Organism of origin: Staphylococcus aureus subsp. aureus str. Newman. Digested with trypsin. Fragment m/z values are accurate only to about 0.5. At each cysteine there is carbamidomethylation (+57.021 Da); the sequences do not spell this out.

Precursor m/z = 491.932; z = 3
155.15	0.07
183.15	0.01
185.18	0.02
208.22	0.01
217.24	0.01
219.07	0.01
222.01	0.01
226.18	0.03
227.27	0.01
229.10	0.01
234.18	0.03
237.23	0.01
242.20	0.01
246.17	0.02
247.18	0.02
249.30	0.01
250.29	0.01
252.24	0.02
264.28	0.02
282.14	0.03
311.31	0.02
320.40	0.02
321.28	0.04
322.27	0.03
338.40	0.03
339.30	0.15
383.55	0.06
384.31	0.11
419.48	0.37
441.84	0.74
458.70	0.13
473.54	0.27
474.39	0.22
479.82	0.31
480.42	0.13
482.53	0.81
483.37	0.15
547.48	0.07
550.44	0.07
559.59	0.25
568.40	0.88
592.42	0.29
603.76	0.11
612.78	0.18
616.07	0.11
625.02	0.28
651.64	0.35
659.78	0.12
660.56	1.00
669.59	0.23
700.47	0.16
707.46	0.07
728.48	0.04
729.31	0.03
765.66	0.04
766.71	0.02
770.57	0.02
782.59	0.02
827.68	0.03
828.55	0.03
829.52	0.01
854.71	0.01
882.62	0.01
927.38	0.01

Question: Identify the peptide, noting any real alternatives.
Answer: QAR[Label:13C(6)15N(4)]PEDR[Label:13C(6)15N(4)]FDIAK[Label:13C(6)15N(2)] (0.99)

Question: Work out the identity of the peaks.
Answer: y1+ (155.15) | y2+ (226.18) | y3-H2O+ (321.28) | y3+ (339.30) | y6++ (384.31) | y7++ (441.84) | b9-H2O++ (559.59) | b9++ (568.40) | b5+ (592.42) | b10-H2O++ (616.07) | b10++ (625.02) | b11-H2O++ (651.64) | b11++ (660.56) | b6+ (707.46)

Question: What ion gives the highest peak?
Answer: m/z 660.56, ion b11++, the first 11 residues (QARPEDRFDIA), charge 2+.